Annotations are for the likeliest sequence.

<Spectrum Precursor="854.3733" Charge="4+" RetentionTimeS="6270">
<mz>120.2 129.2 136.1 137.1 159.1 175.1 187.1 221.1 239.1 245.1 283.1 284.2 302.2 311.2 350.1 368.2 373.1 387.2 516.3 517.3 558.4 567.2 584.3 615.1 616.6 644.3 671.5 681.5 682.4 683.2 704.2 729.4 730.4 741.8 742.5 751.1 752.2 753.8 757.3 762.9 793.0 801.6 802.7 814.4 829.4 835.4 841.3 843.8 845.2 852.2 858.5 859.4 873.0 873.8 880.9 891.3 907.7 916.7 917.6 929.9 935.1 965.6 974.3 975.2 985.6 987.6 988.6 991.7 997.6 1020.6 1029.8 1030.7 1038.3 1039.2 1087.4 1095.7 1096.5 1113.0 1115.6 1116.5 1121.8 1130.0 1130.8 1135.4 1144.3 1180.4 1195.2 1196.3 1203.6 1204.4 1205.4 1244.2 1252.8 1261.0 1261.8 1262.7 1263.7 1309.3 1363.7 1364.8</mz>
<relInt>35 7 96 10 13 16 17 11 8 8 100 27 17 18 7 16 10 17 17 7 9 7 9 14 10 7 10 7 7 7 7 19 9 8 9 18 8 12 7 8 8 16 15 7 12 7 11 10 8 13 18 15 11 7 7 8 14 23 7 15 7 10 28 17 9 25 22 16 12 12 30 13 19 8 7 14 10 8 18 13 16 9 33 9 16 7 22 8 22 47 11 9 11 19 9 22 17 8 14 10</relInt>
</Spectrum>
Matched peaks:
- 120.2: F immonium
- 136.1: Y immonium
- 175.1: y1
- 283.1: a2
- 311.2: b2
- 350.1: b3-H2O
- 368.2: b3
- 387.2: y3
- 516.3: y4
- 517.3: y4 iso1
- 558.4: y9 2+
- 584.3: a5
- 683.2: b6
- 729.4: y6
- 730.4: y6 iso1
- 751.1: y12 2+
- 801.6: y13 2+
- 835.4: y20 3+
- 852.2: y14 2+
- 858.5: y7
- 916.7: y15 2+
- 974.3: y16 2+
- 987.6: y8
- 1038.3: y17 2+
- 1095.7: y18 2+
- 1115.6: y9
- 1116.5: y9 iso1
- 1130.0: y19-H3PO4 2+
- 1203.6: y20-H3PO4 2+
- 1252.8: y20 2+
- 1262.7: y10
- 1263.7: y10 iso1
- 1363.7: y11
- 1364.8: y11 iso1
Peptide: FYGEDANNFS[+79.9663]DQDETTHTFKEENVELVR 0.98
Chemical formula: C144H209N38O57P
Precursor mass error: +8.2 ppm
Explained intensity: 47%
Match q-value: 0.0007
Measured neutral mass: 3413.464 Da

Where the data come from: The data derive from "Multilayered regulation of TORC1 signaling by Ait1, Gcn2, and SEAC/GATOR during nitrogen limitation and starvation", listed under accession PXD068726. Taxon: Saccharomyces cerevisiae. Protease used: trypsin. These spectra were measured on Orbitrap Fusion Lumos. Fragments were measured at unit resolution, so match them within 0.5 m/z.